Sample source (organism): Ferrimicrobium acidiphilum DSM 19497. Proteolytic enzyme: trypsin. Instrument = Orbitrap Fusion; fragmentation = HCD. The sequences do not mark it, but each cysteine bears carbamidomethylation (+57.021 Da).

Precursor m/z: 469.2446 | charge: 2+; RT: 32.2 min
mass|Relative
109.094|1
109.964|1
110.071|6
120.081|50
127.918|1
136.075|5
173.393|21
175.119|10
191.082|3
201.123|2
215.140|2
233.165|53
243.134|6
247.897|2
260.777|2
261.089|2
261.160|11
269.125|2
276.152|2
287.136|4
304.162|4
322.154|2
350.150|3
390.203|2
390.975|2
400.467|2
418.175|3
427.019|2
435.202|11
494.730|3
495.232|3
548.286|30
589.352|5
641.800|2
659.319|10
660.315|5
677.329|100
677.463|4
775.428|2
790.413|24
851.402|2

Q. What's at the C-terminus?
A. Arginine, written R.

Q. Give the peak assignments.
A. {"y5+": 677.33, "a2+": 233.17, "imm(F)": 120.08, "y4+": 548.29, "y6+": 790.41, "y3+": 435.20, "b2+": 261.16, "y5-H2O+": 659.32, "y1+": 175.12, "internal LE": 243.13, "y2+": 304.16, "y2-NH3+": 287.14, "y3-NH3+": 418.18, "b3+": 390.20, "internal ME": 261.09, "internal LE-CO": 215.14}

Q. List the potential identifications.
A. FLELMER
Reliability: high
Other candidates: none close

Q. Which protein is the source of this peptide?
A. Large ribosomal subunit protein uL13 (rplM, A0A0D8FX70), residues 89 to 95.